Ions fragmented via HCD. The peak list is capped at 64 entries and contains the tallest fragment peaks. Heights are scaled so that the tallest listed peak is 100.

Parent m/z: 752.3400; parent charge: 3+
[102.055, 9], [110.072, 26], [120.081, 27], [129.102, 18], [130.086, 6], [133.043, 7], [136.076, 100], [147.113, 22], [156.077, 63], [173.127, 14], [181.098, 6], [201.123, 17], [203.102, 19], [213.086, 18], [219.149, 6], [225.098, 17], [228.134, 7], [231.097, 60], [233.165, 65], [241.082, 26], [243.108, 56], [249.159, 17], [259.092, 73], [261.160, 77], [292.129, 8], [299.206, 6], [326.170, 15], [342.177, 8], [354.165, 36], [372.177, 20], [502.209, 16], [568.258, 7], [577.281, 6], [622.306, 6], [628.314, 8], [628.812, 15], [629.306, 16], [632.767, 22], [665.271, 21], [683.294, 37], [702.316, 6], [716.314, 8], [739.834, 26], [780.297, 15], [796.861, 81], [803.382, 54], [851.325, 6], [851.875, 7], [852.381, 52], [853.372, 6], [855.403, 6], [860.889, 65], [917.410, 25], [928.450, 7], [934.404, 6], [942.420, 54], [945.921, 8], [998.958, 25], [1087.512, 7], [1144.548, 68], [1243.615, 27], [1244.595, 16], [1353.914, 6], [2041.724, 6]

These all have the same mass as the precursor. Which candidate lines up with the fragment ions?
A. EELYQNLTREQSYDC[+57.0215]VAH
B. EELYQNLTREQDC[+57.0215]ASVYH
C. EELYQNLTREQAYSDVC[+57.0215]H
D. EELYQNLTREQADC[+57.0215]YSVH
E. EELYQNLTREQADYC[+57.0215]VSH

E, i.e. EELYQNLTREQADYC[+57.0215]VSH.

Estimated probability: 99%
Peak labels: 136.08 [immonium Y]; 796.86 [y13^2]; 259.09 [b2]; 860.89 [y14^2]; 156.08 [y1]; 231.10 [a2]; 243.11 [y2]; 942.42 [y15^2]; 852.38 [y14-17^2]; 683.29 [y11^2]; 354.17 [b3-18]; 739.83 [y12^2]; 241.08 [b2-18]; 110.07 [immonium H]; 998.96 [y16^2]; 632.77 [y10^2]; 665.27 [y5]; 372.18 [b3]; 225.10 [y2-18]; 502.21 [y4]; 780.30 [y6]; 102.06 [a1]; 292.13 [internal YQ]; 342.18 [y3]; 228.13 [internal NL]; 133.04 [immonium C(cam)]; 851.88 [y14-18^2]; 851.33 [y7]